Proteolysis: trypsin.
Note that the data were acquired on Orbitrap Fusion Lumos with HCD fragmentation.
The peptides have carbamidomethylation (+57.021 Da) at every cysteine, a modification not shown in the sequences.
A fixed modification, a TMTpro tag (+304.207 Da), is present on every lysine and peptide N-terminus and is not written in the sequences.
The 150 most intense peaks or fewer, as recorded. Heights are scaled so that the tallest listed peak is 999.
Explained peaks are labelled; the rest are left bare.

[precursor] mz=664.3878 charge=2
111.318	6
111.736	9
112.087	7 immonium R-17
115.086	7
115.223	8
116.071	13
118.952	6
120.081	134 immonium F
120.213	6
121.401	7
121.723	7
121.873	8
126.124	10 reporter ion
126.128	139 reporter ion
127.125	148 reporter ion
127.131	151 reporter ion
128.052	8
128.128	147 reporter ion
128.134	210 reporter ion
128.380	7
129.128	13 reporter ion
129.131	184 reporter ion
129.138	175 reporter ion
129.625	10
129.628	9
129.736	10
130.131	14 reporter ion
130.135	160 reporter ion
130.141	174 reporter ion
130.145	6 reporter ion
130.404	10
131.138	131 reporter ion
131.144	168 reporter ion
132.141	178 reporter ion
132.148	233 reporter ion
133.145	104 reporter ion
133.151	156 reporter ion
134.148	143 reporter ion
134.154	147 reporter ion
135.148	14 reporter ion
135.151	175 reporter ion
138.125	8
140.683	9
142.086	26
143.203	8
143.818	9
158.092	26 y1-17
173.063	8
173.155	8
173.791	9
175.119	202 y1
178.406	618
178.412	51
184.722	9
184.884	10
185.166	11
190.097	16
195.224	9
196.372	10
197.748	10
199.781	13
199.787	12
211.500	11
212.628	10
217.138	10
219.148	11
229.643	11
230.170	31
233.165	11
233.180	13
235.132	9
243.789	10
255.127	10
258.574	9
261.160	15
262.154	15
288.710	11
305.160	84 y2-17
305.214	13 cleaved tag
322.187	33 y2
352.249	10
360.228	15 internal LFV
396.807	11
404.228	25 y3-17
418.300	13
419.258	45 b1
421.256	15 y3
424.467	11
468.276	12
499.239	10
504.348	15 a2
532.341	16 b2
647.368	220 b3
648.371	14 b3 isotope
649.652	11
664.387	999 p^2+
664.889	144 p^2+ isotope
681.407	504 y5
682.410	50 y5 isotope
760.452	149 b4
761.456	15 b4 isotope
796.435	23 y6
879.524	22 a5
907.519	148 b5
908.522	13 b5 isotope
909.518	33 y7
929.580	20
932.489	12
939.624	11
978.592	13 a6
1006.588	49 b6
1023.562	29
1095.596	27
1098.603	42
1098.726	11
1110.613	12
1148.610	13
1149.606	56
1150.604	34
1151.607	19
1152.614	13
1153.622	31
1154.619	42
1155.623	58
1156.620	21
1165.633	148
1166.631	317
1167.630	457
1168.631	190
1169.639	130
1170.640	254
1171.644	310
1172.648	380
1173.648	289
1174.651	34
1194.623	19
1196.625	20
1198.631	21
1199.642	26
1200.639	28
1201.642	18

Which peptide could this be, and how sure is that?
  NLDLFVFR | 99%

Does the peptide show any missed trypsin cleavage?
It has none.

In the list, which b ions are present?
b1, b2, b3, b4, b5 and b6.

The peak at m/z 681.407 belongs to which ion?
The ion at m/z 681.407 is y5, corresponding to the last 5 residues (LFVFR), charge 1+.